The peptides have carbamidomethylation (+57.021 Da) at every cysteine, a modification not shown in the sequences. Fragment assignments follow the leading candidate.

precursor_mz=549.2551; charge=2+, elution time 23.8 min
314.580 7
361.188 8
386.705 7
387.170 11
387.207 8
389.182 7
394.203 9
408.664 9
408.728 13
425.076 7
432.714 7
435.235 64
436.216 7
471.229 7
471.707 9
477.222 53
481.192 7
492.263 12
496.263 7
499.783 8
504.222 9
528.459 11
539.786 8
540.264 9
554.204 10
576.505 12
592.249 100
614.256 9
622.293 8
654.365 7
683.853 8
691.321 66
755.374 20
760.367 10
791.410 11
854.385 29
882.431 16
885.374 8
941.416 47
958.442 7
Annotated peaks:
| m/z | ion |
|---|---|
| 477.222 | y(4) |
| 592.249 | y(5) +D |
| 691.321 | y(6) +V |
| 854.385 | y(7) +Y |
| 941.416 | y(8) +S |
| 389.182 | b(4)-H2O |
Best candidate: GVSYVDGMNR
Estimated confidence: 99%
Elemental formula: C45H72N14O16S | Monoisotopic mass: 1096.4971 Da | Precursor mass error: -1.4 ppm | Share of listed intensity explained: 45% | Cleavages seen: 5 of 9 | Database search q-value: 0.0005 | Species: Caulobacter vibrioides | Precursor neutral mass: 1096.496 Da | Stretches of unproven order: G1-V2, G7-R10

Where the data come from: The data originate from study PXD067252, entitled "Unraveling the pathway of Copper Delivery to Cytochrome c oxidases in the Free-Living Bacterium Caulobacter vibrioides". Sampled organism(s): Caulobacter vibrioides NA1000. The study examines how Caulobacter vibrioides delivers copper to its aa3-type and cbb3-type cytochrome c oxidases, including the roles of the FixI ATPase, the PccA chaperone, CtaG and the outer membrane receptor TccA. Label-free proteomics compared whole-cell proteomes of wild type and Cu-trafficking or oxidase mutants, and of cells grown aerobically or microaerobically in PYE medium. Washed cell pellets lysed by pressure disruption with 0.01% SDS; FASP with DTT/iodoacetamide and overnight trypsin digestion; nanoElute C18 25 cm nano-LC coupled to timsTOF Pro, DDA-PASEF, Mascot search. Sample details: strain: NA1000; material: whole cells. Digest: trypsin. What were the spectra measured on? timsTOF Pro.